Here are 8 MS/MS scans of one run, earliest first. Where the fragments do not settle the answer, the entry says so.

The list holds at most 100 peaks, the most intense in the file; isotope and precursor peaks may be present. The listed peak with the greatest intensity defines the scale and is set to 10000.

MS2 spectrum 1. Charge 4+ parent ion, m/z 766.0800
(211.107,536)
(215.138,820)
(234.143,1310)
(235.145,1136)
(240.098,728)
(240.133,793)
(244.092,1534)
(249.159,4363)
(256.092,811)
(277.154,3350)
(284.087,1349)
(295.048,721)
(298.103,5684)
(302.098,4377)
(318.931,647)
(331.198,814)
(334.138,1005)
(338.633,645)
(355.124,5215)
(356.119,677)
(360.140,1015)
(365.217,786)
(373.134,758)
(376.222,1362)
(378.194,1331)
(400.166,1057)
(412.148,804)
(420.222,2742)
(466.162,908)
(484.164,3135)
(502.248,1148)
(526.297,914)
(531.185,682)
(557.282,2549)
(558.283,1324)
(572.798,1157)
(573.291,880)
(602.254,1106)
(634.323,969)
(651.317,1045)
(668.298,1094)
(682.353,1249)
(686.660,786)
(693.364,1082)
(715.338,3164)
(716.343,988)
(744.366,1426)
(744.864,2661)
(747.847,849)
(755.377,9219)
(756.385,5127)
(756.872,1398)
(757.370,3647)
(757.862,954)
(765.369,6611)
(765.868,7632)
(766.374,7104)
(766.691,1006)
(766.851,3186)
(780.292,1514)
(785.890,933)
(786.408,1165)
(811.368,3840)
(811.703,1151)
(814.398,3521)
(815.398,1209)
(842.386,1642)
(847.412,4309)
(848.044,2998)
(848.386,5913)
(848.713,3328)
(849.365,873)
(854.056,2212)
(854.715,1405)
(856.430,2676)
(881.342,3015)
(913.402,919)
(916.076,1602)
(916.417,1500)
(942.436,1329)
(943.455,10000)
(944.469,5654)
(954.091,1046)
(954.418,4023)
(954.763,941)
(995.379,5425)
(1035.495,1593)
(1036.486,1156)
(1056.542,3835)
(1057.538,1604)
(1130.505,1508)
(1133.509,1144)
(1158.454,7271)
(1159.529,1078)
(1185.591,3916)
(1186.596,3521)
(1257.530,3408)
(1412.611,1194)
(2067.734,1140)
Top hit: EADGEQ(deam)DEEEKDDGEAKEISTPTHWSK - medium; or EADGEQDEEEKDDGEAKEISTPTHWSK picked at isotope +1 - very low
Protein match: Cell division cycle and apoptosis regulator protein 1 (CCAR1, Q8IX12); Organism: Homo sapiens
Identified fragments (top candidate): 234.143: y2; 244.092: int ADG; 284.087: int DGE-H2O; 298.103: b3-H2O; 302.098: int DGE; 355.124: b4-H2O; 373.134: b4; 378.194: y6²⁺; 420.222: y3; 484.164: b5-H2O; 557.282: y4; 558.283: y4 isotope; 686.660: y18³⁺; 755.377: y6; 756.385: y6 isotope; 757.370: y13²⁺; 785.890: y14²⁺; 854.056: y22³⁺; 856.430: y7; 916.076: y24³⁺; 916.417: y24³⁺ isotope; 943.455: y8; 954.418: y25³⁺; 1056.542: y9; 1057.538: y9 isotope; 1185.591: y10; 1186.596: y10 isotope

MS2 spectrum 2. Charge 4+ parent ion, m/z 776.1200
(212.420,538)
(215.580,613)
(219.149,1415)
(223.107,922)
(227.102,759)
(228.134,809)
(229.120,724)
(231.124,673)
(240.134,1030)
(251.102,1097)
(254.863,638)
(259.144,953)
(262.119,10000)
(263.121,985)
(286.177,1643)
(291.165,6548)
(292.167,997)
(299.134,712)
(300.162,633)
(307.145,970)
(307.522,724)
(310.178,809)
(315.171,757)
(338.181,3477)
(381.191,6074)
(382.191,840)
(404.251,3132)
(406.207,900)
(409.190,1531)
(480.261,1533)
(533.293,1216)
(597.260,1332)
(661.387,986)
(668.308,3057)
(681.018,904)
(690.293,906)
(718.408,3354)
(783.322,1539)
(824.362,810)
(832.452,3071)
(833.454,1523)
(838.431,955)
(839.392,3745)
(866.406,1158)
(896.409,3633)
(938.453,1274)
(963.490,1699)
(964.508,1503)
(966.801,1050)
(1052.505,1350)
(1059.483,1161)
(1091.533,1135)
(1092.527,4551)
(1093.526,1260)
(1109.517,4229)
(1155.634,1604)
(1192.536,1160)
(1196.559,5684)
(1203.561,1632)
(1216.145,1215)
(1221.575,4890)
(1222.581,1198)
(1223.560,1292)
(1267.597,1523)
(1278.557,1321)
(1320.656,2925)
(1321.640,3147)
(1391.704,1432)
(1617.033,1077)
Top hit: GFGFVSYEKHEDAN(deam)KAVEEMNGKEISGK - medium; or GFGFVSYEKHEDANKAVEEMNGKEISGK picked at isotope +1 - very low
Protein match: Polyadenylate-binding protein 4 (PABPC4, Q13310); Organism: Homo sapiens
Identified fragments (top candidate): 223.107: int SY-CO; 229.120: int VE; 251.102: int SY; 262.119: b3; 263.121: b3 isotope; 291.165: y3; 292.167: y3 isotope; 381.191: a4; 382.191: a4 isotope; 404.251: y4; 409.190: b4; 533.293: y5; 661.387: y6; 690.293: b12-NH3²⁺; 718.408: y7; 783.322: b14-NH3²⁺; 832.452: y8; 833.454: y8 isotope; 963.490: y9; 1092.527: y10; 1093.526: y10 isotope; 1192.536: b21²⁺; 1203.561: y11-H2O; 1221.575: y11; 1222.581: y11 isotope; 1320.656: y12; 1391.704: y13

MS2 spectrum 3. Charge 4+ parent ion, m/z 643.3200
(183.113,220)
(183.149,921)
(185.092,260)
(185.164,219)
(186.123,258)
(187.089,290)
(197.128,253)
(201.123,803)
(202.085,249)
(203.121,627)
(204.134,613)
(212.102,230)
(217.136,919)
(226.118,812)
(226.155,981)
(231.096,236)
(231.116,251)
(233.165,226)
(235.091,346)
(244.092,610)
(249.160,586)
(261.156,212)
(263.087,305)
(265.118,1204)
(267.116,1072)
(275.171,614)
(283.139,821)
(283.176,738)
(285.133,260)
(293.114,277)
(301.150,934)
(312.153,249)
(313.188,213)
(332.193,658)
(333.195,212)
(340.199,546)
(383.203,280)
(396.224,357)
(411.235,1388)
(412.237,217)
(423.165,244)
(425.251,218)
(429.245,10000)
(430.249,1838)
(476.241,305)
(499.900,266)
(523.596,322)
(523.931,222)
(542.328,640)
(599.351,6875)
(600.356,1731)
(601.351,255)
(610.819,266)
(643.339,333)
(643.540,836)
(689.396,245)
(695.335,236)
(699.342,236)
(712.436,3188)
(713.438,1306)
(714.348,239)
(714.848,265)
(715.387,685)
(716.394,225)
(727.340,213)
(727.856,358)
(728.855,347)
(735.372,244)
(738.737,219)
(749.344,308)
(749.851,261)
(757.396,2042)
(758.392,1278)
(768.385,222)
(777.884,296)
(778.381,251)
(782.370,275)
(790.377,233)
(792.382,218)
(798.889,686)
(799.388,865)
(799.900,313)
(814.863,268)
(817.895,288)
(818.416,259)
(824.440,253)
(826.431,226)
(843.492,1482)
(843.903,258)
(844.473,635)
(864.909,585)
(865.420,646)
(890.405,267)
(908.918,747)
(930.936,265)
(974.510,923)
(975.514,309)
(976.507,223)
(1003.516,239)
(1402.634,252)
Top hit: (carb)-GPKGPEEKKDC(cam)EVVMMIGLPGAGK - fairly high
PTMs: carbamylation on the N-terminus and carbamidomethylation on C11; Mass error: -7.5 ppm; Intensity explained: 54%; Backbone bonds with an ion: 10 of 23; Protein match: Heterogeneous nuclear ribonucleoprotein U (HNRNPU, Q00839); Organism: Homo sapiens; Residues whose order the peaks leave open: G1-G4, P5-V13, G23-K24
Identified fragments: 186.123: y2-H2O; 203.121: int VM-CO; 204.134: y2; 226.118: int PGA; 226.155: int PK; 231.116: int VM; 235.091: int MM-CO; 263.087: int MM; 275.171: y3; 283.139: int PGAG; 283.176: int PKG; 332.193: y4; 333.195: y4 isotope; 383.203: b4; 429.245: y5; 430.249: y5 isotope; 499.900: b13³⁺; 542.328: y6; 599.351: y7; 600.356: y7 isotope; 712.436: y8; 713.438: y8 isotope; 749.344: b13²⁺; 749.851: b13²⁺ isotope; 790.377: b14-NH3²⁺; 798.889: b14²⁺; 799.388: b14²⁺ isotope; 974.510: y10; 975.514: y10 isotope

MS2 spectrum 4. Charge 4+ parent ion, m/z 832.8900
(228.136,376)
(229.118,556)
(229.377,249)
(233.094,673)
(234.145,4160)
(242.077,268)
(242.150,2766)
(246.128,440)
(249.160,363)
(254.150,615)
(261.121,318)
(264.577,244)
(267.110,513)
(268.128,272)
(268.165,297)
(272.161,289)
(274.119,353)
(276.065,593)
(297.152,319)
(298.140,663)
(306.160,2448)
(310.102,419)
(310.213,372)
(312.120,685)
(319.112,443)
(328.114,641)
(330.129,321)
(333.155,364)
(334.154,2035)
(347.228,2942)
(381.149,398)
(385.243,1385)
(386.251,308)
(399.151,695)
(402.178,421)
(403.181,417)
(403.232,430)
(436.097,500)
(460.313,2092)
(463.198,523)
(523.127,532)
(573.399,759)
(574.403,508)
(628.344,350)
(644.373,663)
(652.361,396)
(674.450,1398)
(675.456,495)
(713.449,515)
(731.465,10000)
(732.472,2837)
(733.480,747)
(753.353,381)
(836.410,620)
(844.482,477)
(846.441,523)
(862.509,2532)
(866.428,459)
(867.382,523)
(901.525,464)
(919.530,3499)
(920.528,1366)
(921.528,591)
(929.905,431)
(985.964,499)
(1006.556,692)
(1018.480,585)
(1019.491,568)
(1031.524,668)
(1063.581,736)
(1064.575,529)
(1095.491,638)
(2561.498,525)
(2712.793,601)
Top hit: ESESC(cam)DC(cam)LQGFQLTHSLGGGTGSGMGTLLISK picked at isotope +1 - fairly high
PTMs: carbamidomethylation on C5 and carbamidomethylation on C7; Intensity explained: 67%; Backbone bonds with an ion: 10 of 31; Residues whose order the peaks leave open: E1-T21, S31-K32
Identified fragments: 228.136: int LGG; 234.145: y2; 242.150: int LQ; 246.128: int C(cam)L-CO; 254.150: int GTL-H2O; 272.161: int GTL; 274.119: int C(cam)L; 276.065: int C(cam)D; 328.114: b3-H2O; 333.155: int QGF; 347.228: y3; 385.243: int GTLL; 402.178: int C(cam)LQ; 436.097: int C(cam)DC(cam); 460.313: y4; 523.127: int SC(cam)DC(cam); 573.399: y5; 574.403: y5 isotope; 674.450: y6; 675.456: y6 isotope; 713.449: y7-H2O; 731.465: y7; 732.472: y7 isotope; 733.480: y7 2nd isotope; 862.509: y8; 901.525: y9-H2O; 919.530: y9; 920.528: y9 isotope; 921.528: y9 2nd isotope; 1006.556: y10; 1063.581: y11; 1064.575: y11 isotope

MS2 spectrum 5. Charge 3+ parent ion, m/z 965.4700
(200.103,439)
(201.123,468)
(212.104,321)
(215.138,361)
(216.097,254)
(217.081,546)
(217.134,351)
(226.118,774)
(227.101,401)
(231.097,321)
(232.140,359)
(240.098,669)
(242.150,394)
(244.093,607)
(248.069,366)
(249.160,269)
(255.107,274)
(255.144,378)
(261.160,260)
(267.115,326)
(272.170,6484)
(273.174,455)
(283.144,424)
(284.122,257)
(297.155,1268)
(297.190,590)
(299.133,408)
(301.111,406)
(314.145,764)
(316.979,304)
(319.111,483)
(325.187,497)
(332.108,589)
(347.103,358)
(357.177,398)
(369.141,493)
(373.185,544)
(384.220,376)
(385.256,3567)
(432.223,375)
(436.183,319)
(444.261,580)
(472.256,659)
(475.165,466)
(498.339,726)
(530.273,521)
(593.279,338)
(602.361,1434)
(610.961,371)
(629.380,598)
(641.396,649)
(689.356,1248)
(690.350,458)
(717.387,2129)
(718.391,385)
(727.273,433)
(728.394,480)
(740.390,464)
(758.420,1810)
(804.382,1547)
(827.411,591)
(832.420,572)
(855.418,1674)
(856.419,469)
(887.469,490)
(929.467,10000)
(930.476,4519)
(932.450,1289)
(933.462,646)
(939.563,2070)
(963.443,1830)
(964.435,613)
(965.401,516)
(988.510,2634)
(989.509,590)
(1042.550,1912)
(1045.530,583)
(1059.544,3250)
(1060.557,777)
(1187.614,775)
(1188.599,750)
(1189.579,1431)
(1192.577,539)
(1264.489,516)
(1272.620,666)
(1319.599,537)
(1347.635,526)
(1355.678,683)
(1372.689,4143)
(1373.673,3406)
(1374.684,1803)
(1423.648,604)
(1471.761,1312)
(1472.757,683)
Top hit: KVC(cam)AANFGDIC(cam)SVVGQQATEEMLLPR picked at isotope +1 - low; or KVC(cam)AAN(deam)FGDIC(cam)SVVGQQATEEMLLPR - very low
Protein match: Serine/threonine-protein phosphatase 4 regulatory subunit 1 (PPP4R1, Q8TF05); Organism: Homo sapiens
Identified fragments (top candidate): 255.144: y2-NH3; 272.170: y2; 273.174: y2 isotope; 314.145: b6-NH3²⁺; 385.256: y3; 498.339: y4; 530.273: b5; 629.380: y5; 758.420: y6; 887.469: y7; 963.443: b9; 988.510: y8; 989.509: y8 isotope; 1059.544: y9; 1060.557: y9 isotope; 1187.614: y10; 1355.678: y12-NH3; 1372.689: y12; 1471.761: y13; 1472.757: y13 isotope

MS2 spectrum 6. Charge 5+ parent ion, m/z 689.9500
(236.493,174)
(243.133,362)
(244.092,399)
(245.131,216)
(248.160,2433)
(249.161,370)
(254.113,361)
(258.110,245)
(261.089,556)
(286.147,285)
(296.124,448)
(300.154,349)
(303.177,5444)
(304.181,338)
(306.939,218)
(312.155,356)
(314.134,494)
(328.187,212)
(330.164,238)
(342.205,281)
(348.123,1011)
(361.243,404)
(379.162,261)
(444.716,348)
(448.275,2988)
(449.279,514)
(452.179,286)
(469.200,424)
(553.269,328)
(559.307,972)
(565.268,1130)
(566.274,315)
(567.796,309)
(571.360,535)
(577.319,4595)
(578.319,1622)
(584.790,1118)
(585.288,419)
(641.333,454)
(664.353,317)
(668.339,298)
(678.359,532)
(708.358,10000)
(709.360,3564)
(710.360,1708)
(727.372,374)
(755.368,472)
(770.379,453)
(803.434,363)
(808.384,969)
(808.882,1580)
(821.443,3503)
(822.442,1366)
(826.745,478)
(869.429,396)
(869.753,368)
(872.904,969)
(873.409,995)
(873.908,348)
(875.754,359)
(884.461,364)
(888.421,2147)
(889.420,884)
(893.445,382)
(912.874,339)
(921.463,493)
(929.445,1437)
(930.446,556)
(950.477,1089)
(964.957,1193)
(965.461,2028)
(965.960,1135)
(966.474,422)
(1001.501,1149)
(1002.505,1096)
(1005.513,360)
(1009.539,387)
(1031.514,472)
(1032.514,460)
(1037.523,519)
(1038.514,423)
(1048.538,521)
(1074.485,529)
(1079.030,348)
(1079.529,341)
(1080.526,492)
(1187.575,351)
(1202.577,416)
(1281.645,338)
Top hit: TTSNTLHYIHIEQ(deam)LDKISESPSEIMESLTK - low; or TTSNTLHYIHIEQLDKISESPSEIMESLTK picked at isotope +1 - low
Protein match: E3 ubiquitin-protein ligase HUWE1 (HUWE1, Q7Z6Z7); Organism: Homo sapiens
Identified fragments (top candidate): 243.133: int IE; 245.131: int IM; 248.160: y2; 249.161: y2 isotope; 261.089: int ME; 296.124: int ESP-H2O; 312.155: int ISE-H2O; 314.134: int ESP; 330.164: int ISE; 348.123: int MES; 361.243: y3; 448.275: y4; 449.279: y4 isotope; 559.307: y5-H2O; 567.796: y10²⁺; 577.319: y5; 578.319: y5 isotope; 584.790: b10²⁺; 585.288: b10²⁺ isotope; 641.333: b11²⁺; 708.358: y6; 709.360: y6 isotope; 710.360: y6 2nd isotope; 727.372: a7; 755.368: b7; 770.379: b13²⁺; 803.434: y7-H2O; 821.443: y7; 822.442: y7 isotope; 875.754: b23³⁺; 950.477: y8; 1031.514: b9; 1032.514: b9 isotope; 1037.523: y9; 1048.538: b18²⁺; 1281.645: b11

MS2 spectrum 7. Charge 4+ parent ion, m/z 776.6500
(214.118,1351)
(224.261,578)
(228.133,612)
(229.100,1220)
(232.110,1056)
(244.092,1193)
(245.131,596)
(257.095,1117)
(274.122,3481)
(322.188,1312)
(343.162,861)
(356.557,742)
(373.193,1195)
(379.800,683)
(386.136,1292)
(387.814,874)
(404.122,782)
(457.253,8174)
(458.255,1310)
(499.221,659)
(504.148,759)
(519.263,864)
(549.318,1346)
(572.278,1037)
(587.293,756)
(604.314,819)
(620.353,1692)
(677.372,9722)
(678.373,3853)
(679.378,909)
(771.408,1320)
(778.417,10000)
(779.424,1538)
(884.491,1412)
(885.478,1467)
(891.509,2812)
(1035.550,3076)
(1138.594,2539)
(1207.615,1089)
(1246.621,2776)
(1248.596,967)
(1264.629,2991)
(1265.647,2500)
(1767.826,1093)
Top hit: AAAYNLVQHGITNLC(cam)VIGGDGSLTGANIFR picked at isotope +1 - medium; or AAAYNLVQHGITN(deam)LC(cam)VIGGDGSLTGANIFR - very low
Protein match: ATP-dependent 6-phosphofructokinase, liver type (PFKL, P17858); Organism: Homo sapiens
Identified fragments (top candidate): 214.118: b3; 228.133: int NL; 274.122: int LC(cam); 322.188: y2; 343.162: int IGGD; 373.193: int LC(cam)V; 549.318: y4; 587.293: b6-NH3; 604.314: b6; 620.353: y5; 677.372: y6; 678.373: y6 isotope; 679.378: y6 2nd isotope; 778.417: y7; 779.424: y7 isotope; 891.509: y8; 1035.550: y10; 1138.594: b11; 1207.615: y12; 1246.621: y13-H2O; 1264.629: y13

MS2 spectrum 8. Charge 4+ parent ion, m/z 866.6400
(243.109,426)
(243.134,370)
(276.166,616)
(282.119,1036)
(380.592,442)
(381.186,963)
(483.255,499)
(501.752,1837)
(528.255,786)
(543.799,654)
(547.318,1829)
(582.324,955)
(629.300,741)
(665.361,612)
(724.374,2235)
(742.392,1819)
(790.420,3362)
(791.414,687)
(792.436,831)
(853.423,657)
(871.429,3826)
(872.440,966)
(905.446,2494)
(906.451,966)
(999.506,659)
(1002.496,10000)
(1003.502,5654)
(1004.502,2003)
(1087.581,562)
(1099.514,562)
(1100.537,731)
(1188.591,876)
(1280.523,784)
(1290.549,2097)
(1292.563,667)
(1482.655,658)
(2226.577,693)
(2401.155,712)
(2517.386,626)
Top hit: SGHVFTIEPMIC(cam)EGGWQ(deam)DETWPDGWTAVTR - medium; or SGHVFTIEPMIC(cam)EGGWQDETWPDGWTAVTR picked at isotope +1 - very low
Protein match: Methionine aminopeptidase 1 (METAP1, P53582); Organism: Homo sapiens
Identified fragments (top candidate): 243.134: int IE; 276.166: y2; 282.119: b3; 381.186: b4; 501.752: y9²⁺; 528.255: b5; 547.318: y5; 629.300: b6; 724.374: b7-H2O; 742.392: b7; 790.420: y7; 853.423: b8-H2O; 871.429: b8; 872.440: b8 isotope; 905.446: y8; 906.451: y8 isotope; 1002.496: y9; 1003.502: y9 isotope; 1004.502: y9 2nd isotope; 1099.514: b10

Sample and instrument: The biological material was derived from Homo sapiens. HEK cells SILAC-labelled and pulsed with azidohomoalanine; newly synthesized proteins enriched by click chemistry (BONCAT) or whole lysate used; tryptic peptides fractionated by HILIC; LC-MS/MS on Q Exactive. Experimental condition: material: cultured cells; fraction: HILIC fraction 14. The proteins had been digested by trypsin. The fragments were produced by HCD.